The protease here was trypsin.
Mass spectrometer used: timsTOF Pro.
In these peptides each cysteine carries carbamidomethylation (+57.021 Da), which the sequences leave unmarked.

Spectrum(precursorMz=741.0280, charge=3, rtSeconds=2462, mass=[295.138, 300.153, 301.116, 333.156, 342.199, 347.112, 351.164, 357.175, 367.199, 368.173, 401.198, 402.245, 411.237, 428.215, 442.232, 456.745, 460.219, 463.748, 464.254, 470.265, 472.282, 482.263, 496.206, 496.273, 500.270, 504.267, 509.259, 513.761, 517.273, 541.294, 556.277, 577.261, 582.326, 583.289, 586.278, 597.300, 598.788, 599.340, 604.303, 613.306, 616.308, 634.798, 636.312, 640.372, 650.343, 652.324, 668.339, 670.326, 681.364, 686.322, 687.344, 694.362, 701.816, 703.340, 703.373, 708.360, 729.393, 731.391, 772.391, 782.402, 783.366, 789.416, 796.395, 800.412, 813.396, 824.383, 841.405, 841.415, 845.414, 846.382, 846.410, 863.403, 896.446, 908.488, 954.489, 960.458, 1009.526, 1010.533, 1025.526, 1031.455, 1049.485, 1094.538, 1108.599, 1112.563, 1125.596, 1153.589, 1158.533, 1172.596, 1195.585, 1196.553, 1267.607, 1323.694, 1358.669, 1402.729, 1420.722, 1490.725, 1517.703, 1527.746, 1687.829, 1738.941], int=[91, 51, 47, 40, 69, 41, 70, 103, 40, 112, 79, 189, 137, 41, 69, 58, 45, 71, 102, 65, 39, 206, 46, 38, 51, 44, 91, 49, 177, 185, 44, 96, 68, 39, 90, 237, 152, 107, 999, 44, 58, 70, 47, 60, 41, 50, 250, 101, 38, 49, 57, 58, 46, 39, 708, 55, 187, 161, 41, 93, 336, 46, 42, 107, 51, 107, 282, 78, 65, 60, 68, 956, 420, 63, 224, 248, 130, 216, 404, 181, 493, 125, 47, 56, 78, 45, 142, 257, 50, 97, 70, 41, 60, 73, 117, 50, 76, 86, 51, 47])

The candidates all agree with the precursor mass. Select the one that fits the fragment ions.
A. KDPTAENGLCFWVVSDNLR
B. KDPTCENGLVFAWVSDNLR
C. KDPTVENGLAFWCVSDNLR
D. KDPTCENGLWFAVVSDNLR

KDPTVENGLAFWCVSDNLR (C). b and y ions with a match: 5 for A, 5 for B, 14 for C and 5 for D.

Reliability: very high, 99%
Peak identities: 402.245 -> y3 | 517.273 -> y4 | 604.303 -> y5 | 703.373 -> y6 | 863.403 -> y7 | 1049.485 -> y8 | 1196.553 -> y9 | 442.232 -> b4 | 541.294 -> b5 | 841.405 -> b8 | 954.489 -> b9 | 1025.526 -> b10 | 1172.596 -> b11 | 1358.669 -> b12 | 846.382 -> y7-17 | 652.324 -> b6-18 | 824.383 -> b8-17 | 504.267 -> b10-18^2+ | 301.116 -> int(ENG)